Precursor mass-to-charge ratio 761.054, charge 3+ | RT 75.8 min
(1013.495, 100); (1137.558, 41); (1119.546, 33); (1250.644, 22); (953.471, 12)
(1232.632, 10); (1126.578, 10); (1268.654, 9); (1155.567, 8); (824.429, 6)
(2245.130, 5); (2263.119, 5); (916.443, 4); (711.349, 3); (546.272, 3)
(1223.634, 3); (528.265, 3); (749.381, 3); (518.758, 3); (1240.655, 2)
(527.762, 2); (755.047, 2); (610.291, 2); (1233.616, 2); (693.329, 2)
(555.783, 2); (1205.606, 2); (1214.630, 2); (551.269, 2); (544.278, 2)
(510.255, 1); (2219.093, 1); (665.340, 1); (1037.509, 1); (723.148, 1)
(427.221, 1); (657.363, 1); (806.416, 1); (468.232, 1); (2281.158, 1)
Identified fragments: {"1013.495": "y9", "1137.558": "b11-H2O", "1250.644": "b12-H2O", "953.471": "b9", "1126.578": "y10", "1268.654": "b12", "1155.567": "b11", "824.429": "b8", "916.443": "y8", "711.349": "b7", "528.265": "b10++ isotope", "518.758": "b10-H2O++", "1240.655": "a12", "527.762": "b10++", "755.047": "prec-H2O+++", "610.291": "b6", "693.329": "b7-H2O", "544.278": "y4", "657.363": "y5", "806.416": "b8-H2O", "468.232": "b9-H2O++"}
Candidate: GHSQSLTLETTLPGSDLSFYK 0.99
Molecular formula: C101H157N25O35
Calculated mass: 2280.1274 Da
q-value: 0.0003

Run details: Enzyme: trypsin. Which instrument? timsTOF HT.